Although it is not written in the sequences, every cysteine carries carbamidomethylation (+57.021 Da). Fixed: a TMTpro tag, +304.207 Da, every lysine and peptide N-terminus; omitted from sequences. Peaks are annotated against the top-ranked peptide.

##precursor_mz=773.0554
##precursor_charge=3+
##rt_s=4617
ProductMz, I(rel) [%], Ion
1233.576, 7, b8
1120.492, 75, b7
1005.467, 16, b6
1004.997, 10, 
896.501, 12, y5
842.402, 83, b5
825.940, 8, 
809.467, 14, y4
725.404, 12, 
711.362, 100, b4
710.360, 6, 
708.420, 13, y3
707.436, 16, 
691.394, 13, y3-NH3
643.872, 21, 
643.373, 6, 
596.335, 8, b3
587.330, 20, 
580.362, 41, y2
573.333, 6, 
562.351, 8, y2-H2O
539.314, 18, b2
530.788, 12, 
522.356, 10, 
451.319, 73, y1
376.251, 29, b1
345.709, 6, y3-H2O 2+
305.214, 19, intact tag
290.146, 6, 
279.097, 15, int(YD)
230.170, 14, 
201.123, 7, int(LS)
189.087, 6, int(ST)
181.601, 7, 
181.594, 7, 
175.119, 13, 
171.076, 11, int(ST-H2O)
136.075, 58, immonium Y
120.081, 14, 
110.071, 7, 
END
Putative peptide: AYGDMYDLSTSTQEK (firm, 99%)
Modified residues: only the fixed ones | Mass error: +0.1 ppm | Share of listed intensity explained: 77% | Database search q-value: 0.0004 | Protein match: Regulator of microtubule dynamics protein 2 (Rmdn2, Q8BSE0) | Position in protein: 223-237 | Order taken from the database: S9-T10

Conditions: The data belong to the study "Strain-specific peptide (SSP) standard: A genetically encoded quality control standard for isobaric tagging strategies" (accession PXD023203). organism=Mus musculus. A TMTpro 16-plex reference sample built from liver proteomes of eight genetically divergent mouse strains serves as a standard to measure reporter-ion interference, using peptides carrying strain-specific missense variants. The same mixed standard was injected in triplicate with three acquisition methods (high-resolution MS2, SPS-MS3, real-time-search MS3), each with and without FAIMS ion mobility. Experimental condition: material: liver; mixed channels: liver from 8 mouse strains (129S1/SvImJ, A/J, C57BL/6J, CAST/EiJ, NOD/ShiLtJ, NZO/HlLtJ, PWK/PhJ, WSB/EiJ). Proteins were subjected to digestion with trypsin. Tandem mass spectra were obtained on Orbitrap Eclipse by means of HCD fragmentation.